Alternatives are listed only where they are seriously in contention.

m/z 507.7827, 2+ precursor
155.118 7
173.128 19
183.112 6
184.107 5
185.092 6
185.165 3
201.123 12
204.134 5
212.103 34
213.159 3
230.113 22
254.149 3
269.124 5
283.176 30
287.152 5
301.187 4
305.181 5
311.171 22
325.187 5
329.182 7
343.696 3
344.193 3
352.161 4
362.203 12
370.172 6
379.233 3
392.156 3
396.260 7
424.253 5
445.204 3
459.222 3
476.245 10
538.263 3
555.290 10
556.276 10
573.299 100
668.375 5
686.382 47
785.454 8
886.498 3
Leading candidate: GATVLPNGTGK (99%)
PTMs: none | Elemental formula: C43H75N13O15 | Theoretical neutral mass: 1013.5506 Da | Matched intensity: 84% | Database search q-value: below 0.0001 | Species: Pseudomonas aeruginosa | Observed mass: 1013.551 Da
Ions assigned:
573.299  y(6)
686.382  y(7)
212.103  b(3)-H2O
230.113  b(3)
311.171  b(4)-H2O
173.128  internal-TV-CO
362.203  y(4)
201.123  internal-TV
476.245  y(5)
556.276  y(6)-NH3
555.290  y(6)-H2O
785.454  y(8)
329.182  b(4)
183.112  internal-TV-H2O
370.172  internal-PNGT
269.124  internal-PNG
305.181  y(3)
424.253  b(5)-H2O
668.375  y(7)-H2O
287.152  y(6)(2+)
204.134  y(2)
325.187  internal-LPN
301.187  a(4)
213.159  internal-VL
185.165  internal-VL-CO
344.193  y(4)-H2O
343.696  y(7)(2+)
459.222  y(5)-NH3
886.498  y(9)

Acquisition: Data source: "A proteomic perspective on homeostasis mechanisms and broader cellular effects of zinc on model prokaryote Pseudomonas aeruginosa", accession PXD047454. Taxon: Pseudomonas aeruginosa PAO1. The sample: material: cells; medium: M9 minimal medium; time: 16 h (mid-log phase). Digested with trypsin. Spectrometer: Q Exactive.